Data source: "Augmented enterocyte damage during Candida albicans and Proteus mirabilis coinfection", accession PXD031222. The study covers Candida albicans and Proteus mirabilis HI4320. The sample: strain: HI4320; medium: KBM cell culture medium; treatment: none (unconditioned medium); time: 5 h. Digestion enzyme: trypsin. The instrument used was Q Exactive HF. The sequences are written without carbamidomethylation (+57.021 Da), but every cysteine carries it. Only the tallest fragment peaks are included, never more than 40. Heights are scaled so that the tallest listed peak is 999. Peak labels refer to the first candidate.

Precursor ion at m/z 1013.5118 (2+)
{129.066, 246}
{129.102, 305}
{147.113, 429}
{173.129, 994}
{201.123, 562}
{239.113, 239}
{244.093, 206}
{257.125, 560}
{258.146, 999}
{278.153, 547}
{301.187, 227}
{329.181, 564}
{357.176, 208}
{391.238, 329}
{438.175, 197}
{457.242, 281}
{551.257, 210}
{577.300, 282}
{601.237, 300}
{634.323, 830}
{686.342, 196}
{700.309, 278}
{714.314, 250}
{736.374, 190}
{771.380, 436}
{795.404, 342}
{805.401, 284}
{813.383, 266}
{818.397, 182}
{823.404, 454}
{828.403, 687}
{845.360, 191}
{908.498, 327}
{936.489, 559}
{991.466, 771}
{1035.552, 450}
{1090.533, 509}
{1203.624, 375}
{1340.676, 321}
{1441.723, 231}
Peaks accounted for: 147.113: y1 +K, 278.153: y2 +M, 391.238: y3 +L, 577.300: y5 +GE, 634.323: y6 +G, 771.380: y7 +H, 828.403: y8 +G, 991.466: y9 +Y, 1090.533: y10 +V, 1203.624: y11 +L, 1340.676: y12 +H, 1441.723: y13 +T, 201.123: b2 +SL, 258.146: b3 +G, 329.181: b4 +A, 457.242: b5 +Q, 686.342: b7 +QT, 823.404: b8 +H, 936.489: b9 +L, 1035.552: b10 +V, 818.397: b16^2+, 129.102: y1-H2O, 805.401: b8-H2O, 173.129: a2, 301.187: a4, 908.498: a9, 129.066: internal-GA, 239.113: internal-TH, 244.093: internal-GGE, 257.125: internal-QQ, 357.176: internal-GGEL
Peptide call: SLGAQQTHLVYGHGGELMK, probability 99%
PTMs: none; Molecular formula: C88H140N26O27S; Matched intensity: 86%; Backbone bonds with an ion: 16 of 18; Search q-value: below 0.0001; Precursor neutral mass: 2025.009 Da